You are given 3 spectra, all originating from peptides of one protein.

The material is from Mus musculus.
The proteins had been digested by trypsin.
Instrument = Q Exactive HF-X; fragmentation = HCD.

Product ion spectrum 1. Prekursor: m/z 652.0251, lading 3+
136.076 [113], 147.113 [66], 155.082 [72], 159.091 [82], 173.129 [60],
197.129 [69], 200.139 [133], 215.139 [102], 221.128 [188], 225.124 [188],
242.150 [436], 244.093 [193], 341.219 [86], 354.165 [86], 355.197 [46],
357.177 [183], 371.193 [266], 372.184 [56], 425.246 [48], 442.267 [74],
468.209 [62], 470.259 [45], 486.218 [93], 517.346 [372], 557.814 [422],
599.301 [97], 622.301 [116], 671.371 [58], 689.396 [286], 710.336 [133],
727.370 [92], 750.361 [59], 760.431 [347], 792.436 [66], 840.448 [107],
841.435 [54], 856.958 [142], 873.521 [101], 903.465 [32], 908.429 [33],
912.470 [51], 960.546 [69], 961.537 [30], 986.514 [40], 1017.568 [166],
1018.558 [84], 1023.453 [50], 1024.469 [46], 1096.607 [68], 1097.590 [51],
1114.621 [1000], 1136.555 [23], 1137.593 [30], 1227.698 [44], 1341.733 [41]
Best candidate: IQELENLPGSLAGDLRTK
Certainty: firm, 99%
Peaks accounted for: y1 at 147.113, internal PG at 155.082, b2-NH3 at 225.124, b2 at 242.150, internal EN at 244.093, b3-NH3 at 354.165, internal LPGS at 355.197, internal LEN at 357.177, b3 at 371.193, internal LENL at 470.259, internal ELEN at 486.218, y4 at 517.346, y11++ at 557.814, y13++ at 671.371, y6 at 689.396, b6-NH3 at 710.336, b6 at 727.370, y7 at 760.431, y15++ at 792.436, b7 at 840.448, y16++ at 856.958, y8 at 873.521, y17-NH3++ at 912.470, y9 at 960.546, y10 at 1017.568, y11-H2O at 1096.607, y11-NH3 at 1097.590, y11 at 1114.621, y12 at 1227.698, y13 at 1341.733
Likely interfering peptide: AKFPFGGLLDSAQASETSK, charge 3, m/z 652.00; its peaks: b2 at 200.139, y6 at 622.301, y7 at 750.361, y9 at 908.429, y10 at 1023.453

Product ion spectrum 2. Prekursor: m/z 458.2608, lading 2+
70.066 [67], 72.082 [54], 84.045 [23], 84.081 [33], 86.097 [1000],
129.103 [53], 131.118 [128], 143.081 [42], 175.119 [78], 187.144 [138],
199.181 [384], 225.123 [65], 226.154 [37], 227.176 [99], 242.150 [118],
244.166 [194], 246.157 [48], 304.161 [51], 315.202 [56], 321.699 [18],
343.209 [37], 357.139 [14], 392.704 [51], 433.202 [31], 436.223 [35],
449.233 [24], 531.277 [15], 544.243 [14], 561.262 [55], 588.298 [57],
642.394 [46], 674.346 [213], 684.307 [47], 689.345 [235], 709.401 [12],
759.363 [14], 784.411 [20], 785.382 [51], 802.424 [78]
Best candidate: ILTGTDAPK
Certainty: firm, 99%
Peaks accounted for: immonium P at 70.066, immonium K-NH3 at 84.081, immonium L/I at 86.097, y1-H2O at 129.103, a2 at 199.181, y2-H2O at 226.154, b2 at 227.176, y2 at 244.166, y3 at 315.202, y5 at 531.277, y6 at 588.298, y7 at 689.345, y8 at 802.424

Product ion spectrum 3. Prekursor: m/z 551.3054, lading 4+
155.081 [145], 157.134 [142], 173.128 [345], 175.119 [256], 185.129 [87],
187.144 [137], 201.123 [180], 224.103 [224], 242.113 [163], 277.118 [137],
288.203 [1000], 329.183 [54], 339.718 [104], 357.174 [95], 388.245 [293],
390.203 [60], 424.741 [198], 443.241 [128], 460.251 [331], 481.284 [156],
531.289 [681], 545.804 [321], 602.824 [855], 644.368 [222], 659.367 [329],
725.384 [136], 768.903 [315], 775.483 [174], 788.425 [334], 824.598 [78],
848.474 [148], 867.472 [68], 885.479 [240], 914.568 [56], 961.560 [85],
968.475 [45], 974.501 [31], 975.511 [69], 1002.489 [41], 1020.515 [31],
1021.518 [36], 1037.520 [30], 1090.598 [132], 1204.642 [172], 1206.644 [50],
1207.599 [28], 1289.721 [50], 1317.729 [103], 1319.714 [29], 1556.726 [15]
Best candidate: IAHRIQELENLPGSLAGDLR
Certainty: firm, 99%
Peaks accounted for: internal PG at 155.081, a2 at 157.134, internal SL-CO at 173.128, y1 at 175.119, b2 at 185.129, internal SL at 201.123, internal PGS-H2O at 224.103, internal PGS at 242.113, y2 at 288.203, internal GSLA at 329.183, internal LEN at 357.174, b7++ at 424.741, y9++ at 443.241, y4 at 460.251, b8++ at 481.284, y5 at 531.289, b9++ at 545.804, b10++ at 602.824, y6 at 644.368, b11++ at 659.367, y8 at 788.425, b7 at 848.474, y9-H2O at 867.472, y9 at 885.479, b8 at 961.560, b9 at 1090.598, b10 at 1204.642, b11 at 1317.729

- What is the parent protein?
  SWI/SNF-related matrix-associated actin-dependent regulator of chromatin subfamily A member 4 (Smarca4, Q3TKT4).